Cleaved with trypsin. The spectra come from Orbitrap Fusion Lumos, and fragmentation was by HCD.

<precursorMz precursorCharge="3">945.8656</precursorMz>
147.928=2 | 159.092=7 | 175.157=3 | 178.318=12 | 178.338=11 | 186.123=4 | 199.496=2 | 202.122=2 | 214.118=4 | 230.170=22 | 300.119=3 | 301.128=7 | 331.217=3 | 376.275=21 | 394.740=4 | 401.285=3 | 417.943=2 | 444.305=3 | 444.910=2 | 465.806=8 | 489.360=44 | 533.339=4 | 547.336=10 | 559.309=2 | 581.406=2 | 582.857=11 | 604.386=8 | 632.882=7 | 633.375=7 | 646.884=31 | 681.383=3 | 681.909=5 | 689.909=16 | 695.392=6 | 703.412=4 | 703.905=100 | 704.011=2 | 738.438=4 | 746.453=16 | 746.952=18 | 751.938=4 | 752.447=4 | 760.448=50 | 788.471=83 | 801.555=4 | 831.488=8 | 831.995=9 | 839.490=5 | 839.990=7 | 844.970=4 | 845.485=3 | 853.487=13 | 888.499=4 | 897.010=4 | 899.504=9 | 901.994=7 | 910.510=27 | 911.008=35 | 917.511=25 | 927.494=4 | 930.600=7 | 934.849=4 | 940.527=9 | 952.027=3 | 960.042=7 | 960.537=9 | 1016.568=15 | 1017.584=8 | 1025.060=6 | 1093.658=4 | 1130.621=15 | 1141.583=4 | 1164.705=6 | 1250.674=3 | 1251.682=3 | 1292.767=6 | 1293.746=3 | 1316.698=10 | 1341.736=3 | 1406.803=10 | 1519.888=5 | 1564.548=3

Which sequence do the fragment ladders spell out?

Precursor record: m/z 945.8656 | charge 3+ | neutral mass 2834.575 Da.

Stepping through the y ions from the C-terminus, beginning from water plus a proton (19.018):
y1 376.275: +357.257 = K(+229.16)
y2 489.360: +113.085 = L/I
y3 604.386: +115.026 = D
y5 788.471: +184.085 = perhaps P + S (order unknown)
y6 917.511: +129.040 = E
y8 1130.621: +213.110 = perhaps G + R, or N + V (order unknown)
y9 1316.698: +186.077 = W
Remaining mass between the last y ion and MH+: 1518.88 = a stretch that the mass alone does not identify

b ladder, read from the N-terminal end, beginning with a proton (1.007):
b1 331.217: +330.210 = T with the terminal +229.16
b2 444.305: +113.088 = L/I
b3 801.555: +357.250 = K(+229.16)
b4 930.600: +129.045 = E
b5 1093.658: +163.058 = Y
b6 1164.705: +71.047 = A
b7 1292.767: +128.062 = Q
b8 1406.803: +114.036 = N
b9 1519.888: +113.085 = L/I

Putting the steps together: [TMT6plex]-TLK[TMT6plex]EYAQNLW[gap 213.110]E[gap 184.085]DLK[TMT6plex]. This is not a full sequence. Read L as L or I.

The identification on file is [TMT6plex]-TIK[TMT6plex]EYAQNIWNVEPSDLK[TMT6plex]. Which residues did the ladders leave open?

213.110 = NV (calculated 213.111)
184.085 = PS (calculated 184.085)
Calculated mass 2834.579 Da; observed 2834.575 Da.

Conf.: 0.99
Assigned peaks: imm. W = 159.092, internal NV-CO = 186.123, internal NV = 214.118, whole tag = 230.170, internal PSD = 300.119, internal WN = 301.128, b1 = 331.217, y1 = 376.275, y5 2+ = 394.740, b3 2+ = 401.285, b2 = 444.305, b4 2+ = 465.806, y2 = 489.360, b5 2+ = 547.336, b6 2+ = 582.857, y3 = 604.386, b7 2+ = 646.884, b8-NH3 2+ = 695.392, b8 2+ = 703.905, b9-NH3 2+ = 751.938, b9 2+ = 760.448, y5 = 788.471, b3 = 801.555, b10-NH3 2+ = 844.970, b10 2+ = 853.487, y6-H2O = 899.504, b11-NH3 2+ = 901.994, b11 2+ = 910.510, b11 2+ isotope = 911.008, y6 = 917.511, b4 = 930.600, b12 2+ = 960.042, b12 2+ isotope = 960.537, b5 = 1093.658, y8 = 1130.621, b6 = 1164.705, b7 = 1292.767, y9 = 1316.698, b8 = 1406.803, b9 = 1519.888